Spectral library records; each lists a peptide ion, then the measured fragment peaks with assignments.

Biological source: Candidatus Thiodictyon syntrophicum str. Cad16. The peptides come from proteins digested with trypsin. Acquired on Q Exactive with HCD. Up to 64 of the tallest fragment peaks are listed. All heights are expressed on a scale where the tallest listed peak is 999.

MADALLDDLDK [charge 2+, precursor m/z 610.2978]
129.102 122 = y1-H2O
130.068 281
143.118 98
145.061 76
146.638 79
146.885 91
146.942 80
147.112 111 = y1
147.771 81
155.278 76
167.542 94
172.948 95
175.090 820 = a2
179.971 98
183.149 124
185.164 99
196.591 90
197.128 120
201.123 134
202.748 99
203.084 443 = b2
214.155 100
239.095 136
249.816 142
258.107 192 = ADA internal
262.139 278 = y2
300.155 156 = DAL internal
318.111 999 = b3
329.277 122
355.069 155
358.980 134
389.150 193 = b4
420.445 122
490.250 168 = y4
503.826 147
605.277 596 = y5
658.700 151
718.359 838 = y6
807.597 172
831.446 555 = y7
871.475 150
902.489 273 = y8
1017.513 975 = y9
1088.546 282 = y10
P(correct): 99%

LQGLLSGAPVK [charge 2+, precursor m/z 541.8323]
120.081 188
121.310 17
129.102 45 = y1-H2O
130.086 50 = y1-NH3
131.118 229
133.061 19
136.076 63
138.918 20
143.118 29
147.113 51 = y1
156.077 75
169.133 43 = PV-CO internal
170.153 26
175.119 61
184.169 45
186.087 36 = QG internal
197.129 76 = PV internal
200.879 25
202.773 25
204.124 27
208.096 79
214.155 40 = a2
219.148 30
225.123 243 = b2-NH3
225.133 26
225.153 26
233.164 153
242.149 422 = b2
263.706 29
271.176 57 = a3
282.144 33 = b3-NH3
297.158 29
299.172 232 = b3
299.678 34
315.193 71
327.166 35
343.233 551 = y3
367.234 48
384.259 37 = a4
401.286 71
412.255 44 = b4
414.270 43 = y4
471.293 183 = y5
476.284 174 = y10-H2O 2+
495.247 30
495.298 33
499.288 61
509.291 43
524.314 44
558.326 356 = y6
671.406 364 = y7
784.488 47 = y8
817.347 42
820.435 47
821.445 54
841.513 999 = y9
952.546 73 = y10-NH3
993.862 40
P(correct): 99%

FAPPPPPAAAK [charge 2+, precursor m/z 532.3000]
120.081 166 = imm F
126.051 17
126.055 223
129.102 132 = y1-H2O
130.087 53 = y1-NH3
143.118 55
147.113 105 = y1
161.092 24
167.118 66 = PP-CO internal
171.113 45
171.149 21
173.128 55
175.118 32
179.737 22
183.113 17
189.123 21
191.118 119 = a2
195.113 194 = PP internal
198.123 32
203.066 28
219.113 61 = b2
226.119 26
230.113 37
272.160 33 = y3-NH3
277.669 63 = y6 2+
324.623 27
326.195 416 = y7 2+
340.768 26
374.721 999 = y8 2+
423.248 701 = y9 2+
452.666 29
472.290 191
505.279 45 = PPPAAA internal
554.330 349 = y6
571.356 64
611.089 31
651.383 845 = y7
672.408 127
675.288 37
699.383 47
748.435 512 = y8
845.491 57 = y9
943.924 36
P(correct): 99%

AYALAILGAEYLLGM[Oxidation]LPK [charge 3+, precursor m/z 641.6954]
121.288 49
133.086 514
134.400 54
136.076 999 = imm Y
137.059 52
139.098 59
154.123 65
157.133 135 = AL-CO internal
169.447 59
171.149 89
177.112 141
185.128 161 = AL internal
187.108 170
192.349 63
200.988 71
207.112 787 = a2
209.103 140
226.155 154 = y2-H2O
227.112 68
235.107 475 = b2
244.166 776 = y2
249.159 80
256.165 198 = ALA internal
258.108 98 = GAE internal
292.206 75
306.145 544 = b3
313.187 94
327.202 125
331.386 76
401.014 80
450.940 88
490.266 172 = b5
497.308 424 = y5-CH4SO
535.255 89
561.306 754 = y5
588.506 108
603.350 181 = b6
605.851 102
610.393 462 = y6-CH4SO
661.558 102
674.390 805 = y6
684.632 100
692.886 93
787.477 144 = y7
824.958 125
849.478 112
849.851 126
1011.511 105
1207.635 121 = y11
1606.953 123
1629.561 116
1785.388 113
P(correct): 99%